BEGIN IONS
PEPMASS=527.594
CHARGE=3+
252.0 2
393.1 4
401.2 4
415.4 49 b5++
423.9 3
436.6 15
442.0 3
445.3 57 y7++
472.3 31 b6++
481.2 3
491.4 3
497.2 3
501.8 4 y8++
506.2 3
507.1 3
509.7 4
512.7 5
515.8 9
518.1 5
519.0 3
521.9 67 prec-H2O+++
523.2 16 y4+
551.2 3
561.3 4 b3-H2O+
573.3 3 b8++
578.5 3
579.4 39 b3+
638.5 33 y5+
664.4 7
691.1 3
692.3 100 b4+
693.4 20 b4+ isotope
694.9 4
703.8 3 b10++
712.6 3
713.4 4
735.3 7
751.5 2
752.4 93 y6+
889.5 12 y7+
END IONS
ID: [+229.1629]-VSYIHNDSC[+57.0215]TR [0.99]
Modifications: a TMT 6/10/11-plex tag on the N-terminus and carbamidomethylation on C9
Molecular formula: C63[13C]4H106N19[15N]O22S
Calculated mass: 1579.7616 Da
Share of listed intensity explained: 83%
Bond coverage: 7 of 10
From protein: mRNA-capping enzyme subunit beta (CET1, O13297)
Taxon: Saccharomyces cerevisiae

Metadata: The sample analysed here came from Saccharomyces cerevisiae. Experimental condition: run type: fraction series; method: TMT 2-plex, multinotch SPS-MS3, Orbitrap Fusion; fraction: fraction 15. Fragment masses are of low resolution, good to about 0.5 m/z.